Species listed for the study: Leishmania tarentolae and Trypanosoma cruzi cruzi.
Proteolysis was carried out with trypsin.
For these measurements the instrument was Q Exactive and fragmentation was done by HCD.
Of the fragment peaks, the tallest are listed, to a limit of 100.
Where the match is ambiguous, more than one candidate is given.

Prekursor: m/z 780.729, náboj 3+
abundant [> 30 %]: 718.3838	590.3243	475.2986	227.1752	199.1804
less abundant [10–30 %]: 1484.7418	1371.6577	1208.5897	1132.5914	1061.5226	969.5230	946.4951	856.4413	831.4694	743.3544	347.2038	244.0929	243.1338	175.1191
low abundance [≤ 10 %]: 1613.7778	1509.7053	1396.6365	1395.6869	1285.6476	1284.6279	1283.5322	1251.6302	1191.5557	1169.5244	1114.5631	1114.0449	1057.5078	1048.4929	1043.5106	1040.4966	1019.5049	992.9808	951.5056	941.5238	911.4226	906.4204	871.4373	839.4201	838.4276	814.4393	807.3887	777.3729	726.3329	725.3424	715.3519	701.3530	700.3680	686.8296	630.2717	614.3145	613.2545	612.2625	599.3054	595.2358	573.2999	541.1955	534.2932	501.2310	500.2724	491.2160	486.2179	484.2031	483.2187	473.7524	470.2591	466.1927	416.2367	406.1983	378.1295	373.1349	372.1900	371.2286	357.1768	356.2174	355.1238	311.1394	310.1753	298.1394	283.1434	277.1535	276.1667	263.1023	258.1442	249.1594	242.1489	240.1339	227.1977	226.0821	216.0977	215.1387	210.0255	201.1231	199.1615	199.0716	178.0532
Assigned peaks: {"y1": 175.1191, "y2": 276.1667, "y3": 347.2038, "y4": 475.2986, "y5": 590.3243, "y6": 718.3838, "y7": 831.4694, "y7^2": 416.2367, "y8": 946.4951, "y8^2": 473.7524, "y9": 1061.5226, "y10": 1208.5897, "y11": 1371.6577, "y12": 1484.7418, "y13": 1613.7778, "y13^2": 807.3887, "y14^2": 871.4373, "y16^2": 992.9808, "y17^2": 1057.5078, "y18^2": 1114.0449, "b2": 227.1752, "b3": 356.2174, "b4": 470.2591, "b5": 599.3054, "b7": 856.4413, "b8": 969.5230, "b9": 1132.5914, "b12": 1509.7053, "y5-NH3": 573.2999, "y6-H2O": 700.3680, "y6-NH3": 701.3530, "y7-NH3": 814.4393, "y9-H2O": 1043.5106, "y10-NH3": 1191.5557, "y17-H2O^2": 1048.4929, "b7-H2O": 838.4276, "b7-NH3": 839.4201, "b8-H2O": 951.5056, "a2": 199.1804, "a8": 941.5238, "LE-CO internal": 215.1387, "EN-CO internal": 216.0977, "EN-H2O internal": 226.0821, "EK-H2O internal": 240.1339, "LQ internal": 242.1489, "LE internal": 243.1338, "EN internal": 244.0929, "IY-CO internal": 249.1594, "EK internal": 258.1442, "FD internal": 263.1023, "IY internal": 277.1535, "YF-CO internal": 283.1434, "YF internal": 311.1394, "ENE-H2O internal": 355.1238, "LEN internal": 357.1768, "KEI internal": 371.2286, "NEK internal": 372.1900, "ENE internal": 373.1349, "FDD internal": 378.1295, "EIY internal": 406.1983, "LENE internal": 486.2179, "FDDL internal": 491.2160, "EKEI internal": 500.2724, "ENEK internal": 501.2310, "KEIY internal": 534.2932, "YFDD internal": 541.1955}
Candidates:
#1 ILENEKEIYFDDLQDKATR, confident, 99%
Calculated monoisotopic mass: 2339.1645 Da
Explained intensity: 84%
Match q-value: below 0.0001
Taxon: Leishmania tarentolae